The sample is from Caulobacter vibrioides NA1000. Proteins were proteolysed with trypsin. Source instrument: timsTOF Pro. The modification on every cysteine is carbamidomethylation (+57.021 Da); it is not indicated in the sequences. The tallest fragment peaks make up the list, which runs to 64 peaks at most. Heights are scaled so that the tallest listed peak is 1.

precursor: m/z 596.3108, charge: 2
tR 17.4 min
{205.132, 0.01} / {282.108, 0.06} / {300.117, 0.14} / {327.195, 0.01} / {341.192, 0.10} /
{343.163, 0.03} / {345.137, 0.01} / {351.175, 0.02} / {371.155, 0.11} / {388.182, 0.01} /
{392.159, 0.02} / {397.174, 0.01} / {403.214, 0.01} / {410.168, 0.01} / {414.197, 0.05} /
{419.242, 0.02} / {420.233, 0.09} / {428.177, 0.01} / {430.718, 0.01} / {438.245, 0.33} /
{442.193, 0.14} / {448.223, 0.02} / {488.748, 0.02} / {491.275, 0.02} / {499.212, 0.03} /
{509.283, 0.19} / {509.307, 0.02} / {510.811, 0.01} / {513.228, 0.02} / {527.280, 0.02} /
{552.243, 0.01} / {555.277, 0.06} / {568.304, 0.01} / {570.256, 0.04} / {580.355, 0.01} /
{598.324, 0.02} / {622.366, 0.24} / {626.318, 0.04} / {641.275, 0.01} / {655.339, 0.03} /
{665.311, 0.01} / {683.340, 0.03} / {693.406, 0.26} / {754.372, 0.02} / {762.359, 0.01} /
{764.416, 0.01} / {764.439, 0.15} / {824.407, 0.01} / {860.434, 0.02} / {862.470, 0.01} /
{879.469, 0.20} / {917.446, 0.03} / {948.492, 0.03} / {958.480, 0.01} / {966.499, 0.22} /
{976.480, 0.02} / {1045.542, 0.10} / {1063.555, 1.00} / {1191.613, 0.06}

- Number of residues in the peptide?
  13 residues.

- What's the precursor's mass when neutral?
  1190.607 Da, where the mass equals 2 times (m/z − 1.00728).

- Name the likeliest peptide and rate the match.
  * GAPSDAALAPHGK: high, 99%

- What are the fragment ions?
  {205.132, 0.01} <unknown> / {282.108, 0.06} <internal PSD-H2O> / {300.117, 0.14} <internal PSD> / {327.195, 0.01} <unknown> / {341.192, 0.10} <y3+> /
{343.163, 0.03} <unknown> / {345.137, 0.01} <unknown> / {351.175, 0.02} <unknown> / {371.155, 0.11} <internal APSD> / {388.182, 0.01} <unknown> /
{392.159, 0.02} <unknown> / {397.174, 0.01} <unknown> / {403.214, 0.01} <unknown> / {410.168, 0.01} <b5-H2O+> / {414.197, 0.05} <unknown> /
{419.242, 0.02} <internal LAPH> / {420.233, 0.09} <y4-H2O+> / {428.177, 0.01} <b5+> / {430.718, 0.01} <unknown> / {438.245, 0.33} <y4+> /
{442.193, 0.14} <internal PSDAA> / {448.223, 0.02} <unknown> / {488.748, 0.02} <unknown> / {491.275, 0.02} <unknown> / {499.212, 0.03} <b6+> /
{509.283, 0.19} <y5+> / {509.307, 0.02} <unknown> / {510.811, 0.01} <unknown> / {513.228, 0.02} <unknown> / {527.280, 0.02} <unknown> /
{552.243, 0.01} <b7-H2O+> / {555.277, 0.06} <internal PSDAAL> / {568.304, 0.01} <unknown> / {570.256, 0.04} <b7+> / {580.355, 0.01} <unknown> /
{598.324, 0.02} <unknown> / {622.366, 0.24} <y6+> / {626.318, 0.04} <unknown> / {641.275, 0.01} <unknown> / {655.339, 0.03} <a8+> /
{665.311, 0.01} <unknown> / {683.340, 0.03} <b8+> / {693.406, 0.26} <y7+> / {754.372, 0.02} <b9+> / {762.359, 0.01} <unknown> /
{764.416, 0.01} <unknown> / {764.439, 0.15} <y8+> / {824.407, 0.01} <unknown> / {860.434, 0.02} <unknown> / {862.470, 0.01} <unknown> /
{879.469, 0.20} <y9+> / {917.446, 0.03} <unknown> / {948.492, 0.03} <y10-H2O+> / {958.480, 0.01} <unknown> / {966.499, 0.22} <y10+> /
{976.480, 0.02} <unknown> / {1045.542, 0.10} <y11-H2O+> / {1063.555, 1.00} <y11+> / {1191.613, 0.06} <precursor+>